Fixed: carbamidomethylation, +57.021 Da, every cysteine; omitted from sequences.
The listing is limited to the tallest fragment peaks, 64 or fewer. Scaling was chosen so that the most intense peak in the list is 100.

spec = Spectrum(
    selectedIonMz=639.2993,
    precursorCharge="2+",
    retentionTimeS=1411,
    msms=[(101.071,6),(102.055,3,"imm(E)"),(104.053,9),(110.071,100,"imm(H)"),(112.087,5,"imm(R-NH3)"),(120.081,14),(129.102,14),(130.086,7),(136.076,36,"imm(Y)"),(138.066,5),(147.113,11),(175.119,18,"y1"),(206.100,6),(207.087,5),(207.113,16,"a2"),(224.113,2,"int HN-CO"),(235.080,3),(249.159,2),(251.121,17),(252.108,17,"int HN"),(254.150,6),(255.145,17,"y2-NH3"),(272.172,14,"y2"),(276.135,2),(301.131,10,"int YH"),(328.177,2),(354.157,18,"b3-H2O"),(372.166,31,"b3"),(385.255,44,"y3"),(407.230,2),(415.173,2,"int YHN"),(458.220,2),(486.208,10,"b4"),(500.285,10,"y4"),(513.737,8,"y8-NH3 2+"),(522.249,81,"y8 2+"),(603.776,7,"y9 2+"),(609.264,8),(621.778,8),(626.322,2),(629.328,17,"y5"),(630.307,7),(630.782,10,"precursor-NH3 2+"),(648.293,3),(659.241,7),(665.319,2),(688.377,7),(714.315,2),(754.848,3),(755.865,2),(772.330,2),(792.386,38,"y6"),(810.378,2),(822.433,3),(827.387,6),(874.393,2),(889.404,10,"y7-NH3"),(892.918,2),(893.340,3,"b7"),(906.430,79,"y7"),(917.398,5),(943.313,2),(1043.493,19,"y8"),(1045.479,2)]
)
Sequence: AYHNYEDLPR - 99%
Formula: C57H80N16O18; Monoisotopic mass: 1276.5836 Da; Cleavages seen: 9 of 9; Source protein: Bile acid-CoA:amino acid N-acyltransferase (BAAT, Q14032); Protein's organism: Homo sapiens; Residues whose order the peaks leave open: none

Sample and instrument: The sample under study is from Homo sapiens. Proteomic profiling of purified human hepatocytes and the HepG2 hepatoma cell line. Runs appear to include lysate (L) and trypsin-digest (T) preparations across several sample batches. The sample: method: Q Exactive, LC-MS/MS. Fragmentation was carried out by HCD.